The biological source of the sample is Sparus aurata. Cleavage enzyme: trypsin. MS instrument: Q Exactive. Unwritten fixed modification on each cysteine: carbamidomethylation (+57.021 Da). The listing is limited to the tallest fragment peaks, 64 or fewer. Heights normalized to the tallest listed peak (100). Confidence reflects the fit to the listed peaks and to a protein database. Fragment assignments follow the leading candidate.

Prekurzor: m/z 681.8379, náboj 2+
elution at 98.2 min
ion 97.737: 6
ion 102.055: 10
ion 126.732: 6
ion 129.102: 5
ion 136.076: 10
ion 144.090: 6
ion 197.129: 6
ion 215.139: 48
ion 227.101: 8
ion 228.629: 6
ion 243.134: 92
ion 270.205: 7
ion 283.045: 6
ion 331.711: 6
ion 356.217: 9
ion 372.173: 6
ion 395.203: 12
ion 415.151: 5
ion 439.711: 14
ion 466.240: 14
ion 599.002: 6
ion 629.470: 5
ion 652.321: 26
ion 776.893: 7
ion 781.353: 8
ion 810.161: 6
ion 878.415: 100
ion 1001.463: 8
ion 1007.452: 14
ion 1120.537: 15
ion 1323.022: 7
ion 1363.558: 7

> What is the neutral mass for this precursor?
First m/z − 1.00728, then × 2: 1361.661 Da.

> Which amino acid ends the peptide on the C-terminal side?
That is arginine (R).

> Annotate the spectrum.
ion	m/z
y3	395.203
y4	466.240
y5	652.321
y7	878.415
y7(2+)	439.711
y8	1007.452
y9	1120.537
b2	243.134
b3	356.217
a2	215.139
internal-EP	227.101
internal-EIE	372.173
immonium E	102.055
immonium Y	136.076

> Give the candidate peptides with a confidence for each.
LEIEPEWAYGR (secure)

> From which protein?
peptidylprolyl isomerase (FKBP3, A0A671YNT9), residues 188 to 198.

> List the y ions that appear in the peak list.
y3, y4, y5, y7, y8 and y9.